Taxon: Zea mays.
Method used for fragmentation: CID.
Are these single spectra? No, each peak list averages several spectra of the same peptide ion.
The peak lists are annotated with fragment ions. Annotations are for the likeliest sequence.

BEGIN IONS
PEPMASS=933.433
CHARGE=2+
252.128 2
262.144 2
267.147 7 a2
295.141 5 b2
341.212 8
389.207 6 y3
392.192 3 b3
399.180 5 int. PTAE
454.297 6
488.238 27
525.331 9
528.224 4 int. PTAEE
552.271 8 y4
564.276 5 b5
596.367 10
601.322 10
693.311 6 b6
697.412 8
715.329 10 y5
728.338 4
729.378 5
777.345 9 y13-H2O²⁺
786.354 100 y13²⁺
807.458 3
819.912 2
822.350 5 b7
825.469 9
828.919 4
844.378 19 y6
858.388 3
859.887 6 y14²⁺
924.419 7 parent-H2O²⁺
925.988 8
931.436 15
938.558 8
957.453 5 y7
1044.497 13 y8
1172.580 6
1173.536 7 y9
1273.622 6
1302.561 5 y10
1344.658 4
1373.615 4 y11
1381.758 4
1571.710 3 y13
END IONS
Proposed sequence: FFPTAEESIEYYNQK
Confidence: very strong
Formula: C87H120N18O28; Share of listed intensity explained: 60%; Bonds covered: 12 of 14; Residues the ladder does not order: N13-K15